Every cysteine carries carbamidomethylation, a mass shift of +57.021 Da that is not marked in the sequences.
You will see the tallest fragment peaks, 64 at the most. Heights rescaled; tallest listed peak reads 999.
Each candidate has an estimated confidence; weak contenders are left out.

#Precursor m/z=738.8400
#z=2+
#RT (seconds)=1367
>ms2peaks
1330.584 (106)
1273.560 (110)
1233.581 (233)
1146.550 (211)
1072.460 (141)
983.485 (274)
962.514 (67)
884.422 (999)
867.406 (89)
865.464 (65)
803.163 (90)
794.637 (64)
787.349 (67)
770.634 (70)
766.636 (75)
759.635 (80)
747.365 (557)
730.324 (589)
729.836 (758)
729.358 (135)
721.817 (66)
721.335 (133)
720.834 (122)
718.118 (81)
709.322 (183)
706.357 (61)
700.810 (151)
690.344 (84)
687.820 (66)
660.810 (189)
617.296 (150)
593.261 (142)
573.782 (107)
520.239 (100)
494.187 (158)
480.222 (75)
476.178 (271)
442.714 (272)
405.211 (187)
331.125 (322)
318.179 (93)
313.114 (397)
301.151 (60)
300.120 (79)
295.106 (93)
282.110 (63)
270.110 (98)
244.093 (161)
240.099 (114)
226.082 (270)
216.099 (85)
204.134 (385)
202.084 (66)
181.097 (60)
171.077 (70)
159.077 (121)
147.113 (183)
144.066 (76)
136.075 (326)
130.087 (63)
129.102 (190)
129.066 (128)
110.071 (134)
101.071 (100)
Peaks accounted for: 147.11 (y1); 204.13 (y2); 318.18 (y3); 405.21 (y4); 520.24 (y5); 690.34 (y7); 747.37 (y8); 884.42 (y9); 442.71 (y9 2+); 983.49 (y10); 1146.55 (y11); 573.78 (y11 2+); 1233.58 (y12); 617.30 (y12 2+); 660.81 (y13 2+); 244.09 (b2); 331.13 (b3); 494.19 (b4); 593.26 (b5); 730.32 (b6); 787.35 (b7); 1072.46 (b10); 1273.56 (b12); 1330.58 (b13); 129.10 (y1-H2O); 130.09 (y1-NH3); 301.15 (y3-NH3); 729.36 (y8-H2O); 867.41 (y9-NH3); 226.08 (b2-H2O); 313.11 (b3-H2O); 476.18 (b4-H2O); 129.07 (a1); 216.10 (a2); 729.84 (precursor-H2O 2+); 202.08 (int. SN); 110.07 (immonium H); 136.08 (immonium Y)
Peptide call: (ac)-NSSYVHGGLDSNGK
Confidence: high
Modifications: acetylation on the N-terminus | Backbone bonds with an ion: 12 of 13 | Species: Homo sapiens | Residues whose order the peaks leave open: G8-L9

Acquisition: Organism(s): Homo sapiens. The proteins had been digested by trypsin. Fragmentation was carried out by HCD.